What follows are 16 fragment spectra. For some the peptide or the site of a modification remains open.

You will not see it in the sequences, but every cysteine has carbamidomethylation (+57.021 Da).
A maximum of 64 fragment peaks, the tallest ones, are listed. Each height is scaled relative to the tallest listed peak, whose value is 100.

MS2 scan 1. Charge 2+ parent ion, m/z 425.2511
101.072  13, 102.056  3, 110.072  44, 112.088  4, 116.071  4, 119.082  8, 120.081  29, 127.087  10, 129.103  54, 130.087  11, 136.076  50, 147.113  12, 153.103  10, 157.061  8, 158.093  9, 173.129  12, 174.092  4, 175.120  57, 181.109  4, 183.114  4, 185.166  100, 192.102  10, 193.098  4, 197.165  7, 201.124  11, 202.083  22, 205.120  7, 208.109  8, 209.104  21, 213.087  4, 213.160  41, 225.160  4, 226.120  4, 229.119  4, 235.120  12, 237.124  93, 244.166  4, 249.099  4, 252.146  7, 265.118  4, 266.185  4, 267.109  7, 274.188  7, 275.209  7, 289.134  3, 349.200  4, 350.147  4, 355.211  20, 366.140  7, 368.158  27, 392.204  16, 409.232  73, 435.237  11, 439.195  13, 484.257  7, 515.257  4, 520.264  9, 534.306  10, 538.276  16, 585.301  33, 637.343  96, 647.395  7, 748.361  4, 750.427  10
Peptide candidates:
  VIVEPHR 99%
Protein: rRNA 2'-O-methyltransferase fibrillarin (nop-1, Q9HE26)
Peaks accounted for: 175.120 [y1]; 409.232 [y3]; 538.276 [y4]; 637.343 [y5]; 750.427 [y6]; 213.160 [b2]; 158.093 [y1-NH3]; 392.204 [y3-NH3]; 520.264 [y4-H2O]; 185.166 [a2]; 201.124 [internal VE-CO]; 229.119 [internal VE]; 235.120 [internal PH]; 102.056 [imm(E)]; 110.072 [imm(H)]; 112.088 [imm(R-NH3)]

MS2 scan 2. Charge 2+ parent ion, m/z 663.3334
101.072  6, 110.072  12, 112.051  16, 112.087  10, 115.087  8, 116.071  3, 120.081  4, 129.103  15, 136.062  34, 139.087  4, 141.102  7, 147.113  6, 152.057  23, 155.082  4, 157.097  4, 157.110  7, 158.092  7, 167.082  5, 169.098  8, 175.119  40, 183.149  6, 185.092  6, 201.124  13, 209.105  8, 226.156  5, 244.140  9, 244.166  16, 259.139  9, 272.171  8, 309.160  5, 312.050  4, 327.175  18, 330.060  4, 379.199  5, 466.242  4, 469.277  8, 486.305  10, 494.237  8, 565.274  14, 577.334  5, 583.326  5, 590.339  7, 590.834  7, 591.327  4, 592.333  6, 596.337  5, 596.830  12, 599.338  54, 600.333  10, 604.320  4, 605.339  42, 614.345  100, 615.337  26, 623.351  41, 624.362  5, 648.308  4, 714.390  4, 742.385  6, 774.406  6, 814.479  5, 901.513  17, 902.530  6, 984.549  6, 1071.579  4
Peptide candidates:
  RST[Phospho]SSQLPITR 95%
Protein: RNA binding protein (NCU00556, Q7SF93)
Peaks accounted for: 175.119 [y1]; 486.305 [y4]; 814.479 [y7]; 901.513 [y8]; 244.140 [b2]; 157.110 [y1-H2O]; 158.092 [y1-NH3]; 259.139 [y2-NH3]; 469.277 [y4-NH3]; 984.549 [y9-H3PO4]; 1071.579 [y10-H3PO4]; 327.175 [b3-H3PO4]; 742.385 [b7-H3PO4]; 614.345 [precursor-H3PO4++]; 101.072 [imm(Q)]; 112.087 [imm(R-NH3)]

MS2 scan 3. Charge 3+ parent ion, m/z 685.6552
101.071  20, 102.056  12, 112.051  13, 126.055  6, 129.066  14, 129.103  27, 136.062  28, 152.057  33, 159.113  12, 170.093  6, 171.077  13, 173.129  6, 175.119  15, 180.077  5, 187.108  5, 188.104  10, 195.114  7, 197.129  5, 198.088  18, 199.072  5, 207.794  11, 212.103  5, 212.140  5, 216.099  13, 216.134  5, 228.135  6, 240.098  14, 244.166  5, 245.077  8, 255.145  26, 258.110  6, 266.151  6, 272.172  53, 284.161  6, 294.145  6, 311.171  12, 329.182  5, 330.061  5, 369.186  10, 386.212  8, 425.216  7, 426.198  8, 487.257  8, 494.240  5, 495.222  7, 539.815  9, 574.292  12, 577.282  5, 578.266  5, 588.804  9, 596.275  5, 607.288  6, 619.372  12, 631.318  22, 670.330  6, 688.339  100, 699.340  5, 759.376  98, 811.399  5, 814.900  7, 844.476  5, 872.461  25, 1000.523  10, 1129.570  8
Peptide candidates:
  QSINSTS[Phospho]KEQLAGGSTNPR 40%
  QSINS[Phospho]TSKEQLAGGSTNPR 30%
  QSINST[Phospho]SKEQLAGGSTNPR 25%
Protein: Nucleoporin-9 (nup-9, V5IRD3)
Peaks accounted for, taking the likeliest candidate: 175.119 [y1]; 272.172 [y2]; 386.212 [y3]; 487.257 [y4]; 574.292 [y5]; 631.318 [y6]; 688.339 [y7]; 759.376 [y8]; 872.461 [y9]; 1000.523 [y10]; 1129.570 [y11]; 216.099 [b2]; 329.182 [b3]; 255.145 [y2-NH3]; 369.186 [y3-NH3]; 670.330 [y7-H2O]; 814.900 [y16-H3PO4++]; 198.088 [b2-H2O]; 199.072 [b2-NH3]; 311.171 [b3-H2O]; 425.216 [b4-H2O]; 426.198 [b4-NH3]; 101.071 [a1]; 188.104 [a2]; 129.066 [internal AG]; 212.103 [internal NP]; 228.135 [internal IN]; 240.098 [internal EQ-H2O]; 258.110 [internal EQ]; 102.056 [imm(E)]

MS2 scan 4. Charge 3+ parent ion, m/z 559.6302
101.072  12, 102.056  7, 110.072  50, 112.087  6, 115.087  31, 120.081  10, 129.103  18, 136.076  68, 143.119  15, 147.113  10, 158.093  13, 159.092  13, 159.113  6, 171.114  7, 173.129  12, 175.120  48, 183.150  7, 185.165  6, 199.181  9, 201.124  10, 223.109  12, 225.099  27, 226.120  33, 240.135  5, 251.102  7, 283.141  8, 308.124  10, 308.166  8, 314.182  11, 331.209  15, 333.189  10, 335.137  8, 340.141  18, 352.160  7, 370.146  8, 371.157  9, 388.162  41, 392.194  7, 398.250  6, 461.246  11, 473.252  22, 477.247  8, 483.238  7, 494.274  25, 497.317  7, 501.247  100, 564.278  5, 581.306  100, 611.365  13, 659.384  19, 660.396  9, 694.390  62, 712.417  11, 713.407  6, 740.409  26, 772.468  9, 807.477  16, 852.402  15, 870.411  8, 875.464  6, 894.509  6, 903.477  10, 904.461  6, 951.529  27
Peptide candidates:
  HSYIPQGSLISYGVR 99%
Protein: Mannose-1-phosphate guanyltransferase (NCU02414, Q7S4E5)
Peaks accounted for: 175.120 [y1]; 331.209 [y3]; 494.274 [y4]; 581.306 [y5]; 694.390 [y6]; 807.477 [y7]; 894.509 [y8]; 951.529 [y9]; 225.099 [b2]; 388.162 [b3]; 501.247 [b4]; 392.194 [b7++]; 870.411 [b8]; 158.093 [y1-NH3]; 314.182 [y3-NH3]; 477.247 [y4-NH3]; 564.278 [y5-NH3]; 483.238 [b4-H2O]; 852.402 [b8-H2O]; 473.252 [a4]; 173.129 [internal SL-CO]; 201.124 [internal SL]; 223.109 [internal SY-CO]; 226.120 [internal PQ]; 251.102 [internal SY]; 283.141 [internal PQG]; 308.124 [internal SYG]; 101.072 [imm(Q)]; 110.072 [imm(H)]; 112.087 [imm(R-NH3)]; 136.076 [imm(Y)]

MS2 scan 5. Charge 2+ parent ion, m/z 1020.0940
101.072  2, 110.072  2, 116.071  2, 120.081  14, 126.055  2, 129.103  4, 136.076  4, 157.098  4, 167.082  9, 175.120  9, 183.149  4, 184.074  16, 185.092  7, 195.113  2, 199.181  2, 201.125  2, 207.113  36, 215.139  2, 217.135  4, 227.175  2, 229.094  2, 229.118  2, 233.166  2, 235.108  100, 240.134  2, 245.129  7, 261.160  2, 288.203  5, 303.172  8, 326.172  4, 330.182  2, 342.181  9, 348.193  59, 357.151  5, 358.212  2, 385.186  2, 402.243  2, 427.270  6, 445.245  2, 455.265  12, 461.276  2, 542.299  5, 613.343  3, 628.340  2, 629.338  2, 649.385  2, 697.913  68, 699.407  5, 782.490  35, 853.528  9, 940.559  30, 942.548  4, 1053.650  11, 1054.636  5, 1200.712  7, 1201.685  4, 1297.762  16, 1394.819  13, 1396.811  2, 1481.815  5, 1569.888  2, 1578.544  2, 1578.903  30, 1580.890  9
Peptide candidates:
  SFLLPSPPFISAPGLINLR 99%
Protein: Tyrosine specific protein phosphatases domain-containing protein (NCU01889, Q7SHB7)
Peaks accounted for: 175.120 [y1]; 288.203 [y2]; 402.243 [y3]; 782.490 [y7]; 853.528 [y8]; 940.559 [y9]; 1053.650 [y10]; 1200.712 [y11]; 1297.762 [y12]; 649.385 [y12++]; 1394.819 [y13]; 697.913 [y13++]; 1578.903 [y15]; 235.108 [b2]; 348.193 [b3]; 461.276 [b4]; 330.182 [b3-H2O]; 207.113 [a2]; 157.098 [internal PS-CO]; 167.082 [internal PS-H2O]; 185.092 [internal PS]; 195.113 [internal PP]; 199.181 [internal LL-CO]; 201.125 [internal IS]; 217.135 [internal PF-CO]; 227.175 [internal LL]; 233.166 [internal FL-CO]; 245.129 [internal PF]; 261.160 [internal FL]; 342.181 [internal PPF]; 358.212 [internal PFI]; 445.245 [internal PFIS]; 455.265 [internal PPFI]; 542.299 [internal PPFIS]; 120.081 [imm(F)]

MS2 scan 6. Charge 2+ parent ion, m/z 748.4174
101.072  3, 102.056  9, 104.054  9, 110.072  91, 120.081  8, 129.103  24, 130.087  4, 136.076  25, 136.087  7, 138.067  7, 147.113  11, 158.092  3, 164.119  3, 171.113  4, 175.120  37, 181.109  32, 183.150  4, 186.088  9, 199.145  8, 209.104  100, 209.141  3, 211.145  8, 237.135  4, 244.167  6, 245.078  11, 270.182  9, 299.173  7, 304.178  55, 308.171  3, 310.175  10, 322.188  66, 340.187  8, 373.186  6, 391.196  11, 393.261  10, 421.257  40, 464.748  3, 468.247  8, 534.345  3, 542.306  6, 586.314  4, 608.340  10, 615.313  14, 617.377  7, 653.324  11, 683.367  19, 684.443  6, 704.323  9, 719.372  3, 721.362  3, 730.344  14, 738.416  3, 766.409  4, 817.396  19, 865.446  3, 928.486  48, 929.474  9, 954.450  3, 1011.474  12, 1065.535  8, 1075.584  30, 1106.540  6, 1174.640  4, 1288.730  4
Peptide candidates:
  HAIVPLEQGQLYK 99%
Protein: Phosphoacetylglucosamine mutase (NCU07458, Q7SD48)
Peaks accounted for: 147.113 [y1]; 310.175 [y2]; 608.340 [y5]; 865.446 [y7]; 1075.584 [y9]; 1174.640 [y10]; 209.104 [b2]; 322.188 [b3]; 421.257 [b4]; 129.103 [y1-H2O]; 130.087 [y1-NH3]; 719.372 [y6-NH3]; 304.178 [b3-H2O]; 928.486 [b9-NH3]; 464.748 [b9-NH3++]; 181.109 [a2]; 393.261 [a4]; 158.092 [internal QG-CO]; 183.150 [internal PL-CO]; 186.088 [internal QG]; 211.145 [internal PL]; 299.173 [internal GQL]; 340.187 [internal PLE]; 468.247 [internal PLEQ]; 653.324 [internal PLEQGQ]; 101.072 [imm(Q)]; 102.056 [imm(E)]; 110.072 [imm(H)]; 136.076 [imm(Y)]

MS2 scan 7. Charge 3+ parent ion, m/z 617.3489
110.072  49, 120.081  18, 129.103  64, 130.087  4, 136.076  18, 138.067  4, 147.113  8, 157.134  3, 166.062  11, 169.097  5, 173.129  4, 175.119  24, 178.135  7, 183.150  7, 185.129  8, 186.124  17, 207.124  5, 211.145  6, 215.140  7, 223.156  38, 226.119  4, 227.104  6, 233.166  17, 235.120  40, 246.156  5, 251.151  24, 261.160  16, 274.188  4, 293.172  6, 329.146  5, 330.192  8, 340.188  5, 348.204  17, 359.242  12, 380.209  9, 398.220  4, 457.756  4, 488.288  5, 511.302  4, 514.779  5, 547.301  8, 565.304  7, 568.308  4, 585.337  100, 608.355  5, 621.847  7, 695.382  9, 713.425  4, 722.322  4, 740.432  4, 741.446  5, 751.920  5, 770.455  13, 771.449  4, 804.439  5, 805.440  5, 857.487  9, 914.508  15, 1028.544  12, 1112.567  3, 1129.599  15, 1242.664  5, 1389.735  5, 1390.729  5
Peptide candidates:
  IPHIFLTNGSGKPELAR 99%
Protein: HAD-superfamily hydrolase (cut-1, V5IM63)
Peaks accounted for: 175.119 [y1]; 246.156 [y2]; 359.242 [y3]; 488.288 [y4]; 585.337 [y5]; 293.172 [y5++]; 713.425 [y6]; 770.455 [y7]; 857.487 [y8]; 914.508 [y9]; 457.756 [y9++]; 1028.544 [y10]; 514.779 [y10++]; 1129.599 [y11]; 565.304 [y11++]; 1242.664 [y12]; 621.847 [y12++]; 1389.735 [y13]; 695.382 [y13++]; 751.920 [y14++]; 547.301 [y15+++]; 211.145 [b2]; 348.204 [b3]; 608.355 [b5]; 568.308 [y5-NH3]; 1112.567 [y11-NH3]; 330.192 [b3-H2O]; 183.150 [a2]; 157.134 [internal LA-CO]; 185.129 [internal LA]; 186.124 [internal GK]; 207.124 [internal PH-CO]; 215.140 [internal LT]; 223.156 [internal HI-CO]; 227.104 [internal PE]; 233.166 [internal IF-CO]; 235.120 [internal PH]; 251.151 [internal HI]; 261.160 [internal IF]; 340.188 [internal PEL]; 398.220 [internal HIF]; 511.302 [internal HIFL]; 110.072 [imm(H)]; 120.081 [imm(F)]; 1390.729 [y13 isotope]

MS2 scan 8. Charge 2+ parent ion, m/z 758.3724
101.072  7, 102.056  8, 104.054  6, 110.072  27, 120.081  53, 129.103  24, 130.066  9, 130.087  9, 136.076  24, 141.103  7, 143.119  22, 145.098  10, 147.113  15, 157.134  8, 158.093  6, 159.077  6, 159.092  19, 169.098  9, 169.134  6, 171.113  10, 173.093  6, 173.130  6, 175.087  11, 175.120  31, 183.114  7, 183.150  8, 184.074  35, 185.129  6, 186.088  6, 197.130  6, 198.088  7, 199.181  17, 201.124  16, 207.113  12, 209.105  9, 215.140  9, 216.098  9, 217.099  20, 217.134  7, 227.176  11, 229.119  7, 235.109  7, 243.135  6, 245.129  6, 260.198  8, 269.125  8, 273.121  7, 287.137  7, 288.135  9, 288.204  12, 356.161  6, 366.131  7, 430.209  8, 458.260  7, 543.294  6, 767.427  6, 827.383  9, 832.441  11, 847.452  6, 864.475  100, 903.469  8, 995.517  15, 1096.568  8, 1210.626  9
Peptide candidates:
  FSANTMPAFNIFR 99%
Protein: very-long-chain enoyl-CoA reductase (NCU03362, Q1K503)
Peaks accounted for: 175.120 [y1]; 767.427 [y6]; 864.475 [y7]; 995.517 [y8]; 1096.568 [y9]; 1210.626 [y10]; 235.109 [b2]; 158.093 [y1-NH3]; 847.452 [y7-NH3]; 217.099 [b2-H2O]; 288.135 [b3-H2O]; 207.113 [a2]; 269.125 [internal ANT-H2O]; 273.121 [internal SAN]; 287.137 [internal ANT]; 430.209 [internal PAFN]; 543.294 [internal PAFNI]; 104.054 [imm(M)]; 120.081 [imm(F)]

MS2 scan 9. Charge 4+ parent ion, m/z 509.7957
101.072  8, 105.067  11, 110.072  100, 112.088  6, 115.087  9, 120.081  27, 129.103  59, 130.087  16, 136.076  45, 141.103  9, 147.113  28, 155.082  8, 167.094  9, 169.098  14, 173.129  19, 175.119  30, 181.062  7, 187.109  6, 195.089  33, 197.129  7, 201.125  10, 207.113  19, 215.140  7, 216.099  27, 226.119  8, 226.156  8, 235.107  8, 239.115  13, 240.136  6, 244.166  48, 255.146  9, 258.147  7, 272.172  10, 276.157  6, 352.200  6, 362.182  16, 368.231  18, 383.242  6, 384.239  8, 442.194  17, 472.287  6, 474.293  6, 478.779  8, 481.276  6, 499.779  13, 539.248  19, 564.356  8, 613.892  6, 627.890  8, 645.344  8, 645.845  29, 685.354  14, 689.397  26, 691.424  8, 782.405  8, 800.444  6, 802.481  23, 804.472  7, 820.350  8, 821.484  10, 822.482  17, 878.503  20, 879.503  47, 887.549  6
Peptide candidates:
  KAPAPVVQRPPLPPQTDPK 90%
Protein: Eukaryotic translation initiation factor 2 subunit gamma (NCU02810, Q7SEK4)
Peaks accounted for: 147.113 [y1]; 244.166 [y2]; 685.354 [y6]; 782.405 [y7]; 368.231 [b4]; 564.356 [b6]; 474.293 [b9++]; 627.890 [b12++]; 129.103 [y1-H2O]; 130.087 [y1-NH3]; 226.156 [y2-H2O]; 101.072 [imm(Q)]; 112.088 [imm(R-NH3)]

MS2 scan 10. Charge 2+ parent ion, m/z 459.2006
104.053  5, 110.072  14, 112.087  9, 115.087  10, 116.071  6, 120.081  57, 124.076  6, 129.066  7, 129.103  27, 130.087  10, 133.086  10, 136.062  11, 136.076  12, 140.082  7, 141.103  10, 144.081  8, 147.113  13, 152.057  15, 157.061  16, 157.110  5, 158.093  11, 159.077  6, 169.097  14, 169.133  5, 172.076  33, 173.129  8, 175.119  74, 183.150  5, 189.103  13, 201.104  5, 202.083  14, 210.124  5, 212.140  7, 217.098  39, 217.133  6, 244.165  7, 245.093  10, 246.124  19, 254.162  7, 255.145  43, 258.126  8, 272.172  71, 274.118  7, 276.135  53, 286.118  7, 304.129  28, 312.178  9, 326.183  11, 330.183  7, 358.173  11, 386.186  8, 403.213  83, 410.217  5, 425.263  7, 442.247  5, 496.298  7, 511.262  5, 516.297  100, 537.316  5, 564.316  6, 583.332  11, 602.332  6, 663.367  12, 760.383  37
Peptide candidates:
  SS[Phospho]FLMPR 70%
  S[Phospho]SFLMPR 30%
Protein: Palmitoyltransferase erf2 (ptr-2, Q7SFL7)
Peaks accounted for, taking the likeliest candidate: 175.119 [y1]; 272.172 [y2]; 403.213 [y3]; 516.297 [y4]; 663.367 [y5]; 157.110 [y1-H2O]; 158.093 [y1-NH3]; 254.162 [y2-H2O]; 255.145 [y2-NH3]; 386.186 [y3-NH3]; 157.061 [b2-H3PO4]; 304.129 [b3-H3PO4]; 410.217 [precursor-H3PO4++]; 104.053 [imm(M)]; 112.087 [imm(R-NH3)]; 120.081 [imm(F)]

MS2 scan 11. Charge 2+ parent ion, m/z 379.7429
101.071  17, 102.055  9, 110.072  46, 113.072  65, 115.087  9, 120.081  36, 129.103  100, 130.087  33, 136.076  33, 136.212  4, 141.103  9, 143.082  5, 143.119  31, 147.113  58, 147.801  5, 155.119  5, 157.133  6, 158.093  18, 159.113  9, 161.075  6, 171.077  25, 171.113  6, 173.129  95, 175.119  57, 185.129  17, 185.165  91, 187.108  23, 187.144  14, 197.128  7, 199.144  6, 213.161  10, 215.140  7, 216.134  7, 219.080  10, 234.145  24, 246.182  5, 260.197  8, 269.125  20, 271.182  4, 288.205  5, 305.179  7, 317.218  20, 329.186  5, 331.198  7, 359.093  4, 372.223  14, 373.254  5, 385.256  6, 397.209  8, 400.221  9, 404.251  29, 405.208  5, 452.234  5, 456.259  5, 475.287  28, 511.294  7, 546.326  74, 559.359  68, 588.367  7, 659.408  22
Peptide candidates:
  VLAASGLK 99%
Protein: Cell wall biogenesis protein Ecm15 (NCU06201, U9W4M3)
Peaks accounted for: 147.113 [y1]; 260.197 [y2]; 317.218 [y3]; 404.251 [y4]; 475.287 [y5]; 546.326 [y6]; 659.408 [y7]; 213.161 [b2]; 129.103 [y1-H2O]; 130.087 [y1-NH3]; 185.165 [a2]

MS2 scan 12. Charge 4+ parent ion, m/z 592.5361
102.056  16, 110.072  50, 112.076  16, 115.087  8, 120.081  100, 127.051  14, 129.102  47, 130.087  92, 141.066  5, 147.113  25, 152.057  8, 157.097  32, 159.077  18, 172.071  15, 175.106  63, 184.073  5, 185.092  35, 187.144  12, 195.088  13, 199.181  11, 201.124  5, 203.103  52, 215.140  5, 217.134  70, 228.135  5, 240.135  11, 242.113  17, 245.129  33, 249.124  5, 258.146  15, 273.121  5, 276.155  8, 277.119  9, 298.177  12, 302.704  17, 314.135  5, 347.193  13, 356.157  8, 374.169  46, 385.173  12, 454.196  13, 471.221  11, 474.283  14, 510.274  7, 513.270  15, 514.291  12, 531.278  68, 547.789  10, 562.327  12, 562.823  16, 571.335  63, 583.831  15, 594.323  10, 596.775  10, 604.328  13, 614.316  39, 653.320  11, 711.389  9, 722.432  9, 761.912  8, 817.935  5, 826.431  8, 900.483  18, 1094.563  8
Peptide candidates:
  TTGNPFETTLIGHSAKT[Phospho]PSAEK 95%
Protein: Translation initiation factor eIF4E3 (NCU09546, Q7S2B5)
Peaks accounted for: 147.113 [y1]; 276.155 [y2]; 347.193 [y3]; 531.278 [y5]; 596.775 [y11++]; 653.320 [y12++]; 203.103 [b2]; 374.169 [b4]; 471.221 [b5]; 129.102 [y1-H2O]; 130.087 [y1-NH3]; 258.146 [y2-H2O]; 513.270 [y5-H2O]; 614.316 [y6-H3PO4]; 900.483 [y9-H3PO4]; 1094.563 [y11-H3PO4]; 547.789 [y11-H3PO4++]; 604.328 [y12-H3PO4++]; 711.389 [y14-H3PO4++]; 761.912 [y15-H3PO4++]; 826.431 [y16-H3PO4++]; 185.092 [b2-H2O]; 242.113 [b3-H2O]; 356.157 [b4-H2O]; 454.196 [b5-NH3]; 175.106 [a2]; 141.066 [internal TG-H2O]; 159.077 [internal TG]; 172.071 [internal GN]; 187.144 [internal TL-CO]; 195.088 [internal GH]; 215.140 [internal TL]; 217.134 [internal PF-CO]; 245.129 [internal PF]; 249.124 [internal FE-CO]; 273.121 [internal TGN]; 277.119 [internal FE]; 385.173 [internal PSAE]; 102.056 [imm(E)]; 110.072 [imm(H)]; 120.081 [imm(F)]

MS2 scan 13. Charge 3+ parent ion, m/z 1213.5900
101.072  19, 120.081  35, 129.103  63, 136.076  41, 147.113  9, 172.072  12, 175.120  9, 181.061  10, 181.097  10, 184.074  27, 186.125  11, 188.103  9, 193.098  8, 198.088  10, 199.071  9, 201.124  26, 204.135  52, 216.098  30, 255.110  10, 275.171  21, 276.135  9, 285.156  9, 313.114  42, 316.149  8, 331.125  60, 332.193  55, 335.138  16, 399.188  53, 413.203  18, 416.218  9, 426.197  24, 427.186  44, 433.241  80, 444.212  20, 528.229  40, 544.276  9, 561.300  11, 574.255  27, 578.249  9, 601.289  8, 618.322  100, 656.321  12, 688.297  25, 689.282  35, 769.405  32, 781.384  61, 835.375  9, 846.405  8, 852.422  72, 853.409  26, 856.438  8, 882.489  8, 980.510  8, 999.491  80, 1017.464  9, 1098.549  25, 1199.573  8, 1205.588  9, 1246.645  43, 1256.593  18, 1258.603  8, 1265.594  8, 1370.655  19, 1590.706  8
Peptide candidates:
  QSDIFDFSIKPTVDDILNGYNGTVFAYGQTGAGK 90%
Protein: Kinesin heavy chain (kin, P48467)
Peaks accounted for: 147.113 [y1]; 204.135 [y2]; 275.171 [y3]; 332.193 [y4]; 433.241 [y5]; 561.300 [y6]; 618.322 [y7]; 781.384 [y8]; 852.422 [y9]; 999.491 [y10]; 1098.549 [y11]; 216.098 [b2]; 331.125 [b3]; 444.212 [b4]; 129.103 [y1-H2O]; 186.125 [y2-H2O]; 416.218 [y5-NH3]; 544.276 [y6-NH3]; 601.289 [y7-NH3]; 198.088 [b2-H2O]; 199.071 [b2-NH3]; 313.114 [b3-H2O]; 426.197 [b4-H2O]; 427.186 [b4-NH3]; 574.255 [b5-NH3]; 688.297 [b6-H2O]; 689.282 [b6-NH3]; 101.072 [a1]; 188.103 [a2]; 172.072 [internal NG]; 201.124 [internal SI]; 285.156 [internal LNG]; 316.149 [internal SDI]; 335.138 [internal NGY]; 413.203 [internal PTVD]; 528.229 [internal PTVDD]; 120.081 [imm(F)]; 136.076 [imm(Y)]

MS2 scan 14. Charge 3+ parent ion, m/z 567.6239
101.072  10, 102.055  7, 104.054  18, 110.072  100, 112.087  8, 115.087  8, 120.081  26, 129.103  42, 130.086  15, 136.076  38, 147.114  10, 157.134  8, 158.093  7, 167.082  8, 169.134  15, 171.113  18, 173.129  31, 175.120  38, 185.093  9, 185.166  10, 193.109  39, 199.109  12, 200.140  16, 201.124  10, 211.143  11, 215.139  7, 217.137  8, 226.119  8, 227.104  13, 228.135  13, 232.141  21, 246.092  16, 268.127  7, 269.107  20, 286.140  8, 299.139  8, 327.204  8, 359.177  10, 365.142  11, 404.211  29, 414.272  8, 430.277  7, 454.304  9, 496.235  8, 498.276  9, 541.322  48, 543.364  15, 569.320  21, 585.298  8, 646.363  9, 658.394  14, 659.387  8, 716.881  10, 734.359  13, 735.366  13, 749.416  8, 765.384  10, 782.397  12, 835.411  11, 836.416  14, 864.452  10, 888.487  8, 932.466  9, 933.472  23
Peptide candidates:
  HMNLVLADAEEFRR 90%
Protein: Sm protein B (NCU02508, Q7SHV3)
Peaks accounted for: 175.120 [y1]; 404.211 [y6++]; 716.881 [y12++]; 782.397 [y13++]; 269.107 [b2]; 496.235 [b4]; 158.093 [y1-NH3]; 365.142 [b3-H2O]; 327.204 [internal NLV]; 359.177 [internal MNL]; 102.055 [imm(E)]; 104.054 [imm(M)]; 110.072 [imm(H)]; 112.087 [imm(R-NH3)]; 120.081 [imm(F)]

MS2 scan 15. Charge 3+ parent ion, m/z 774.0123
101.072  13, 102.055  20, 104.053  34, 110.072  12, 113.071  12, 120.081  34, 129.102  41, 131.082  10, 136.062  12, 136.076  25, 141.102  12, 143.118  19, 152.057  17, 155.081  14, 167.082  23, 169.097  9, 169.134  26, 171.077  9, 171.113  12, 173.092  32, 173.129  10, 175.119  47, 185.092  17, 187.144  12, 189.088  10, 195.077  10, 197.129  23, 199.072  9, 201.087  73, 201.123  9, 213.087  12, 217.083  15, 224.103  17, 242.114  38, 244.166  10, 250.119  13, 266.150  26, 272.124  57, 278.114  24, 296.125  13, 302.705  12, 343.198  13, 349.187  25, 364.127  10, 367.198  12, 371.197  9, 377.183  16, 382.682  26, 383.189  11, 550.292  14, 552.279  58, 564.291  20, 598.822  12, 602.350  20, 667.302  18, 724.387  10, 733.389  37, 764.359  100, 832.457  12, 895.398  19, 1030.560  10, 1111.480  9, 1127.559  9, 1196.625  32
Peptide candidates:
  AEAVES[Phospho]PVYPS[Phospho]PTVMAMRPK 90%
  AEAVESPVY[Phospho]PS[Phospho]PTVMAMRPK 10%
Protein: Hydrolase (NCU01294, Q1K7W9)
Peaks accounted for, taking the likeliest candidate: 244.166 [y2]; 602.350 [y5]; 733.389 [y6]; 367.198 [y6++]; 832.457 [y7]; 1030.560 [y9]; 201.087 [b2]; 272.124 [b3]; 371.197 [b4]; 129.102 [y1-H2O]; 550.292 [y10-H3PO4++]; 1196.625 [y11-H3PO4]; 598.822 [y11-H3PO4++]; 173.092 [a2]; 343.198 [a4]; 364.127 [internal S[Phospho]PV]; 102.055 [imm(E)]; 104.053 [imm(M)]; 136.076 [imm(Y)]

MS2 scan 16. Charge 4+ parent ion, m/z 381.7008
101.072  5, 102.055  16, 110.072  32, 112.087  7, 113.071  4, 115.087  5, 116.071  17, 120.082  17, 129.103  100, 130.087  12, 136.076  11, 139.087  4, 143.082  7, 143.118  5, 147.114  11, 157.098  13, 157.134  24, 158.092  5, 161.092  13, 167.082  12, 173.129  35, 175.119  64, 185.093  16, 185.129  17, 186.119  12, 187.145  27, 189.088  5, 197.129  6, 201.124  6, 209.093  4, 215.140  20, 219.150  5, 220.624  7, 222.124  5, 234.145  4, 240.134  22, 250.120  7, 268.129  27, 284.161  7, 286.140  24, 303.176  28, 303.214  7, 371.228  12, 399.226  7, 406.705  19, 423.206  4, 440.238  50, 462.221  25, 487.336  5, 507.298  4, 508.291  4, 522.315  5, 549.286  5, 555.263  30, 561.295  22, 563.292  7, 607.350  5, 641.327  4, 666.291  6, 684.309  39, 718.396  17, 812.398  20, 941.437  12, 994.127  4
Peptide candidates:
  PSTIALEKEDHQR 99%
Protein: Sterol 24-C-methyltransferase erg-4 (erg-4, Q9P3R1)
Peaks accounted for: 175.119 [y1]; 303.176 [y2]; 440.238 [y3]; 220.624 [y3++]; 555.263 [y4]; 684.309 [y5]; 812.398 [y6]; 406.705 [y6++]; 941.437 [y7]; 563.292 [y9++]; 185.093 [b2]; 286.140 [b3]; 399.226 [b4]; 158.092 [y1-NH3]; 423.206 [y3-NH3]; 666.291 [y5-H2O]; 462.221 [y7-H2O++]; 167.082 [b2-H2O]; 268.129 [b3-H2O]; 157.098 [a2]; 371.228 [a4]; 157.134 [internal IA-CO]; 161.092 [internal ST-CO]; 185.129 [internal IA]; 187.145 [internal TI-CO]; 189.088 [internal ST]; 197.129 [internal TI-H2O]; 215.140 [internal TI]; 101.072 [imm(Q)]; 102.055 [imm(E)]; 110.072 [imm(H)]; 112.087 [imm(R-NH3)]

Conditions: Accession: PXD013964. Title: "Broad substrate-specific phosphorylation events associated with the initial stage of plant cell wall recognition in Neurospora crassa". Derived from Neurospora crassa. The proteins were cleaved with trypsin. Spectra were acquired on Q Exactive.